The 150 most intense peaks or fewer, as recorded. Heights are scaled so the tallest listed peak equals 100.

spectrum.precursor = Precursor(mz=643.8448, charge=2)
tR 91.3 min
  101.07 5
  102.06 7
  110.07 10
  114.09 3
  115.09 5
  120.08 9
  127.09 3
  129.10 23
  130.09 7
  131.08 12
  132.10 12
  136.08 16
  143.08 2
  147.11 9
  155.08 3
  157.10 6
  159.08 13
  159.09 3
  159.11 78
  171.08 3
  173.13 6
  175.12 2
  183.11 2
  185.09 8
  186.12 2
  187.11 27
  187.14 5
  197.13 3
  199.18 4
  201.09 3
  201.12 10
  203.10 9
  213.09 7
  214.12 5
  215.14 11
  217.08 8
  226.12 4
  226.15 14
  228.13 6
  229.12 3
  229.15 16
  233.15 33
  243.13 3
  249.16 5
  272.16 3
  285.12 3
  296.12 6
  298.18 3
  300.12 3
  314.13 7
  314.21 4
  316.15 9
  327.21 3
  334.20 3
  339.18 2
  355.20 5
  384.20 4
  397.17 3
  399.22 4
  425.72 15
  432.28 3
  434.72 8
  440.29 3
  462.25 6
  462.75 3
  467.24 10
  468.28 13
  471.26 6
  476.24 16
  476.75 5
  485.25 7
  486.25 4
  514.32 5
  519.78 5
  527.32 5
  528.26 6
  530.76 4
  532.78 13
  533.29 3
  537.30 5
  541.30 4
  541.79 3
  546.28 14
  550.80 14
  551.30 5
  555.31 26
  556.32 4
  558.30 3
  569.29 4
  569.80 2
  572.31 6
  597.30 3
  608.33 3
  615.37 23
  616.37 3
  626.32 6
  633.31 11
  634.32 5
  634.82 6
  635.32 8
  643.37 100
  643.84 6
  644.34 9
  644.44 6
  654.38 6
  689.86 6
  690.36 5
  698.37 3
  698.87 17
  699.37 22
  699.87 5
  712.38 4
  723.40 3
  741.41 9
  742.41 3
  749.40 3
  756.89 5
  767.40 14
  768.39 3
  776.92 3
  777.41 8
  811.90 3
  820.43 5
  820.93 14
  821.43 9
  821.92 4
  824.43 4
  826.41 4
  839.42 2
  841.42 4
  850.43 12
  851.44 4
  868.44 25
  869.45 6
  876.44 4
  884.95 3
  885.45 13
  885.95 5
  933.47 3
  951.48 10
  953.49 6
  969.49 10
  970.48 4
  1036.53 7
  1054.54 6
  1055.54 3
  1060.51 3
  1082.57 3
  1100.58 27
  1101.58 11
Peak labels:
- 132.10: y1 +L
- 233.15: y2 +T
- 334.20: y3 +T
- 546.28: y5 +PD
- 633.31: y6 +S
- 1100.58: y10
- 550.80: y10^2
- 187.11: b2 +SV
- 541.30: b5 +PKE
- 654.38: b6 +I
- 741.41: b7 +S
- 953.49: b9 +PD
- 1054.54: b10 +T
- 114.09: y1-18
- 215.14: y2-18
- 528.26: y5-18
- 1082.57: y10-18
- 541.79: y10-18^2
- 723.40: b7-18
- 1036.53: b10-18
- 569.29: b11-18^2
- 159.11: a2
- 643.84: precursor^2
- 296.12: int(PDT-18)
- 298.18: int(ISP)
- 300.12: int(SPD)
- 314.13: int(PDT)
- 355.20: int(PKE)
- 468.28: int(PKEI)
- 555.31: int(PKEIS)
- 102.06: E immonium
- 551.30: y10^2 M+1
- 556.32: int(PKEIS) M+1
- 569.80: b11-18^2 M+1
- 742.41: b7 M+1
- 1055.54: b10 M+1
- 1101.58: y10 M+1
Putative peptide: SVPKEISPDTTL 99%
Chemical formula: C56H95N13O21
Theoretical neutral mass: 1285.6765 Da
Explained intensity: 32%
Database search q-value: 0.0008
From protein: Biglycan (BGN, P21810)
Position in protein: 83-94
Species: Homo sapiens
Cleavage: one end was not made by the enzyme
Order not fixed by the main ion series: S1-V2, P3-E5, P8-D9

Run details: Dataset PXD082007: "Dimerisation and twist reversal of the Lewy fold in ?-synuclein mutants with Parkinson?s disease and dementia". Taxonomy: Homo sapiens. Enzymatic digestion was performed using trypsin. The spectra were recorded with HCD fragmentation.